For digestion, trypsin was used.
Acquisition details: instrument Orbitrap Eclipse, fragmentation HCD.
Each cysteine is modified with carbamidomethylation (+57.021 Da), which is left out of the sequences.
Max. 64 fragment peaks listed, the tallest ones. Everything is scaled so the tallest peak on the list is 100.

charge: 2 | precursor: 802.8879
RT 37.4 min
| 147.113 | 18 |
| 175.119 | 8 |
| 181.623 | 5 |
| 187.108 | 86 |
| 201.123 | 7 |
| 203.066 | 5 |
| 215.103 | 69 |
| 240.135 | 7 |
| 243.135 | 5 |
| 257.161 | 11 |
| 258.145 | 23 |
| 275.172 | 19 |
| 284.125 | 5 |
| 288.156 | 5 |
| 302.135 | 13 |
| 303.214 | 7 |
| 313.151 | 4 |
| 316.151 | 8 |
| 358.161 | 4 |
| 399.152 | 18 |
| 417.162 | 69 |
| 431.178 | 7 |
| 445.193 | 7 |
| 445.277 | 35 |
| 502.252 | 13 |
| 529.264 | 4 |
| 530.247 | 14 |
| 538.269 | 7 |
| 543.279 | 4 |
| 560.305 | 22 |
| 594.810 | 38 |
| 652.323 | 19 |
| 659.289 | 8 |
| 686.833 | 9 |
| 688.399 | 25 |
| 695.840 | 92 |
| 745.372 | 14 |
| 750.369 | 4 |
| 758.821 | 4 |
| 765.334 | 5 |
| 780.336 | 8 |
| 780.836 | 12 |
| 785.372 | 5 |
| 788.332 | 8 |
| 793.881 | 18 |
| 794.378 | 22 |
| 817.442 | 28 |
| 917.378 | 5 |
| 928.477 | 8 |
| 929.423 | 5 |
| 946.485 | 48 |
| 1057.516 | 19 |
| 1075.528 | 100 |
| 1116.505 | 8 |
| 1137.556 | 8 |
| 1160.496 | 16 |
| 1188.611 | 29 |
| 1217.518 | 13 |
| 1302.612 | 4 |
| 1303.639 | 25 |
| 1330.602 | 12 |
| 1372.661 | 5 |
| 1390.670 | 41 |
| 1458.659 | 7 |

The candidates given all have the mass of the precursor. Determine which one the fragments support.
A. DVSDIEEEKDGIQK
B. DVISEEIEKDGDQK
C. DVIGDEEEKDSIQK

Answer: A
Per candidate, the matched b and y ions number 27 for A, 8 for B and 9 for C.

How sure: 99%
Fragment annotation:
y1: 147.113
a2: 187.108
internal SD: 203.066
b2: 215.103
internal IE: 243.135
y2-H2O: 257.161
y2-NH3: 258.145
y2: 275.172
b3-H2O: 284.125
b3: 302.135
internal SDI: 316.151
internal DIE: 358.161
b4-H2O: 399.152
b4: 417.162
internal SDIE: 445.193
y4: 445.277
a5: 502.252
y9-H2O++: 529.264
b5: 530.247
y9++: 538.269
y5-NH3: 543.279
y5: 560.305
y10++: 594.810
y11++: 652.323
b6: 659.289
y12-H2O++: 686.833
y6: 688.399
y12++: 695.840
y13++: 745.372
b7: 788.332
precursor-H2O++: 793.881
precursor-NH3++: 794.378
y7: 817.442
b8: 917.378
y8-H2O: 928.477
y8: 946.485
y9-H2O: 1057.516
y9: 1075.528
b10: 1160.496
y10: 1188.611
b11: 1217.518
a12: 1302.612
y11: 1303.639
b12: 1330.602
y12-H2O: 1372.661
y12: 1390.670
b13: 1458.659